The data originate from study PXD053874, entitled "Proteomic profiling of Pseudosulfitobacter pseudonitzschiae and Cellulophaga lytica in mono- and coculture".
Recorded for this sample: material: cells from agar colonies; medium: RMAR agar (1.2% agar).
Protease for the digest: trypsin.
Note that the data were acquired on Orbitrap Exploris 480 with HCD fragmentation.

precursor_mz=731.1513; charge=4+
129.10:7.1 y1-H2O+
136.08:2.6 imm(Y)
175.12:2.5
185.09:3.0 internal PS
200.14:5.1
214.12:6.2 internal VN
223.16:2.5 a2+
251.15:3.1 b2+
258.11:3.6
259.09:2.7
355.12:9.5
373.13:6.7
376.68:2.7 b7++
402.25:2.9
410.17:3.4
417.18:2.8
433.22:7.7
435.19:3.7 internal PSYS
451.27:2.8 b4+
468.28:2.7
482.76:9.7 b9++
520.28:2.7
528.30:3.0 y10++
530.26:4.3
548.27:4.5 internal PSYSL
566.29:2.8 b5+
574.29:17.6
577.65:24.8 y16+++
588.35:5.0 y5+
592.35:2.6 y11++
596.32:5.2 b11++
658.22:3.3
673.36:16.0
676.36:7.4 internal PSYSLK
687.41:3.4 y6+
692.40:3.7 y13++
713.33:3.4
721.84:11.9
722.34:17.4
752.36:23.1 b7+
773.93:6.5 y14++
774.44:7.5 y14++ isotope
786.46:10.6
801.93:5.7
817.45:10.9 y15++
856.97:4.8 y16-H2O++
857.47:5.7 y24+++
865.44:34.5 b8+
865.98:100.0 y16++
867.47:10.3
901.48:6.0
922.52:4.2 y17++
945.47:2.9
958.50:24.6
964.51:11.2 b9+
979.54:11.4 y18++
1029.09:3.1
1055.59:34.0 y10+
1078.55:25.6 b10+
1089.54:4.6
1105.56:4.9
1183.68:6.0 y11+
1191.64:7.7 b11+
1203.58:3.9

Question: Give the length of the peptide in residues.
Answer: Residues: 27.

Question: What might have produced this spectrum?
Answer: HITVN[+0.9840]GELVNIPSYSLKPGDVVGVREK
Confidence: very strong

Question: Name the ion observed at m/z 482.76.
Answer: The signal at m/z 482.76 corresponds to b9++, namely the first 9 residues (HITVNGELV), charge 2+.

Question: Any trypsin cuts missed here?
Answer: 1, located after R25.